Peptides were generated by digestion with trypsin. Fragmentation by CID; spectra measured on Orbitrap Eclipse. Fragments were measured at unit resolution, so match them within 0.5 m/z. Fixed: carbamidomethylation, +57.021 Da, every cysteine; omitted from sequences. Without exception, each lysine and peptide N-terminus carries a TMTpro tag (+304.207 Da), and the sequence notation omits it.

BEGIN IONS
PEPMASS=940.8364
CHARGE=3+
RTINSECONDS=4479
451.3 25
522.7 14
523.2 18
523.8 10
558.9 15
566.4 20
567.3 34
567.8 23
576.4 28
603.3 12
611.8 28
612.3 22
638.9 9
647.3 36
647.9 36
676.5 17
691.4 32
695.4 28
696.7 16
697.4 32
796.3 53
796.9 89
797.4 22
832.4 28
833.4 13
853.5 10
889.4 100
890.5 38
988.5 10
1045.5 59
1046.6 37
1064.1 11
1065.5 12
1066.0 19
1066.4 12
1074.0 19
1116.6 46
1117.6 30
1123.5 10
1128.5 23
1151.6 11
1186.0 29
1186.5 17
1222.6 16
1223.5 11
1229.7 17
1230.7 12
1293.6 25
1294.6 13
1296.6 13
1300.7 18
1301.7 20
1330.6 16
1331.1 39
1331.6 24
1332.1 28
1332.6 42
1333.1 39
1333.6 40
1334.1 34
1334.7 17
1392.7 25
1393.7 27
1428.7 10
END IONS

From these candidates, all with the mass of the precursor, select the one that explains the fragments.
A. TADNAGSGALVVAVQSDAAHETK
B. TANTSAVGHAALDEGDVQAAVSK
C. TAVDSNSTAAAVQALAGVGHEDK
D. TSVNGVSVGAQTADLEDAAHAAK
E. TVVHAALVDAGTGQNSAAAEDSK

Choice C, TAVDSNSTAAAVQALAGVGHEDK. Matched b and y ions by option: 4 for A, 3 for B, 24 for C, 6 for D and 4 for E.

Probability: 99%
Explained peaks: 451.3 is y_1 +K, 566.4 is y_2 +D, 695.4 is y_3 +E, 832.4 is y_4 +H, 889.4 is y_5 +G, 988.5 is y_6 +V, 1045.5 is y_7 +G, 523.2 is y_7(2+), 1116.6 is y_8 +A, 558.9 is y_8(2+), 1229.7 is y_9 +L, 1300.7 is y_10 +A, 1428.7 is y_11 +Q, 1066.0 is y_19(2+), 576.4 is b_3 +TAV, 691.4 is b_4 +D, 1151.6 is b_9, 1222.6 is b_10 +A, 1293.6 is b_11 +A, 647.3 is b_11(2+), 1392.7 is b_12 +V, 796.9 is b_14(2+) +QA, 1064.1 is b_20(2+), 1186.0 is b_22(2+) +ED, 1123.5 is a_9 or y_20(2+), 833.4 is y_4 M+1, 890.5 is y_5 M+1, 1046.6 is y_7 M+1, 1117.6 is y_8 M+1, 1223.5 is b_10 M+1, 1230.7 is y_9 M+1, 1294.6 is b_11 M+1, 1393.7 is b_12 M+1